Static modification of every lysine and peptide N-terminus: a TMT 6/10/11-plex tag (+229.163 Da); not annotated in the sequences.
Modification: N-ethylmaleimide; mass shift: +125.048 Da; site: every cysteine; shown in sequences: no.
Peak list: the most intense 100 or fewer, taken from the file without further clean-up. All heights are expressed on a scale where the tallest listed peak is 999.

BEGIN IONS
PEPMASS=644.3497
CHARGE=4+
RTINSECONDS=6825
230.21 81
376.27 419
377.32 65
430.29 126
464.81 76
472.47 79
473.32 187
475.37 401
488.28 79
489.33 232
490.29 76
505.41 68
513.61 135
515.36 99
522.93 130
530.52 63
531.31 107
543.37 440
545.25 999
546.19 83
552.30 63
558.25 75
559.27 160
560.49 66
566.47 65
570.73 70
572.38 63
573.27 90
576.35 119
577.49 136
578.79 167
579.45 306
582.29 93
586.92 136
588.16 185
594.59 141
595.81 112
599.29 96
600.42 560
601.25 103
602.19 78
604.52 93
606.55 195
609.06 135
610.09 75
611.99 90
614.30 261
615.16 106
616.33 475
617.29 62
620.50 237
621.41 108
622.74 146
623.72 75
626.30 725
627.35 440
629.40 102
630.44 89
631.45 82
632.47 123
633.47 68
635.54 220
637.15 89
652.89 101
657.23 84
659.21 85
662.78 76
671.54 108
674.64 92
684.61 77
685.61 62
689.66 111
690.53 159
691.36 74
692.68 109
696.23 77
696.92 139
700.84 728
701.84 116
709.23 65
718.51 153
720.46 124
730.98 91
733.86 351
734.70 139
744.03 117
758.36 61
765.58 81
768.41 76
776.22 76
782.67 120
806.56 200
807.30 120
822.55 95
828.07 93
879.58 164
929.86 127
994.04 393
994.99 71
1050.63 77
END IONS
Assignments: 376.27 y1 +K, 475.37 y2 +V, 577.49 b3 +IPH, 586.92 b7^2, 765.58 b10^2 +DEI, 879.58 b12^2 +DL, 929.86 b13^2 +T, 994.04 b14^2 +Q, 1050.63 b15^2 +L, 559.27 b3-H2O, 635.54 b8-H2O^2 or y9-H2O^2, 377.32 y1 13C
Putative peptide: IPHFGYCDEIDLTQLVK
Probability correct: 99%
Molecular formula: C113[13C]8H186N24[15N]2O33S
Calculated monoisotopic mass: 2573.3605 Da
Mass error: +3.6 ppm
Bonds covered: 8 of 16
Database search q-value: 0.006
Protein: Lipoamide acyltransferase component of branched-chain alpha-keto acid dehydrogenase complex, mitochondrial (Dbt, P53395)
Residues: 273-289
Order taken from the database: I1-H3, F4-C7, D8-I10, D11-L12

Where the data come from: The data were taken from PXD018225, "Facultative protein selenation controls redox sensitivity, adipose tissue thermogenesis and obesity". Source species: Mus musculus. Enzyme used for proteolysis: trypsin. Instrument and fragmentation method: LTQ Orbitrap Velos, CID. Expect fragment mass errors of up to 0.5 m/z.